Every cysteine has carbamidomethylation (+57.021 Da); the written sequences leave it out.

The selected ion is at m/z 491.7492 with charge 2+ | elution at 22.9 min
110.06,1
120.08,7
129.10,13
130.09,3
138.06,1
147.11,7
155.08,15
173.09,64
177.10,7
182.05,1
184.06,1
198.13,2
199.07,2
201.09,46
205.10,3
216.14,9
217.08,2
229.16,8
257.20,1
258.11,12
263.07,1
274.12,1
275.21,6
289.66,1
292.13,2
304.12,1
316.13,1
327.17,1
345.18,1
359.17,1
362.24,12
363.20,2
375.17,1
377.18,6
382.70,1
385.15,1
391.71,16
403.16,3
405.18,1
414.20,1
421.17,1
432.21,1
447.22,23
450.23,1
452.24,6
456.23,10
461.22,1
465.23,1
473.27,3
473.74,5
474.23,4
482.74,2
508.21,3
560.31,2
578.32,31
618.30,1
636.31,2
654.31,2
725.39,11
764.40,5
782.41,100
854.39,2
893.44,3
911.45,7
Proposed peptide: AEGFSESKK (99%)
Molecular formula: C42H67N11O16
Share of listed intensity explained: 86%
Backbone bonds with an ion: 7 of 8
Protein's organism: Homo sapiens
Neutral mass: 981.484 Da
Order not fixed by the main ion series: S5-E6
What each peak is: 782.41 -> y7, 173.09 -> a2, 201.09 -> b2, 578.32 -> y5, 447.22 -> y8-18^2, 391.71 -> y7^2, 129.10 -> y1-18, 362.24 -> y3, 258.11 -> b3, 725.39 -> y6, 456.23 -> y8^2, 216.14 -> int. SK, 177.10 -> int. GF-28, 120.08 -> imm(F), 911.45 -> y8, 147.11 -> y1, 377.18 -> a4, 275.21 -> y2, 764.40 -> y7-18, 473.27 -> y4-18, 893.44 -> y8-18, 130.09 -> y1-17, 205.10 -> int. GF, 560.31 -> y5-18, 292.13 -> int. GFS, 363.20 -> y6^2, 482.74 -> precursor-18^2, 199.07 -> int. SE-18, 217.08 -> int. SE, 198.13 -> int. SK-18, 345.18 -> int. ESK, 382.70 -> y7-18^2, 274.12 -> int. GFS-18, 432.21 -> int. SESK, 304.12 -> int. SES, 421.17 -> int. EGFS, 289.66 -> y5^2, 405.18 -> b4, 257.20 -> y2-18, 327.17 -> int. ESK-18

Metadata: Taxon: Homo sapiens. Which fragmentation method? HCD.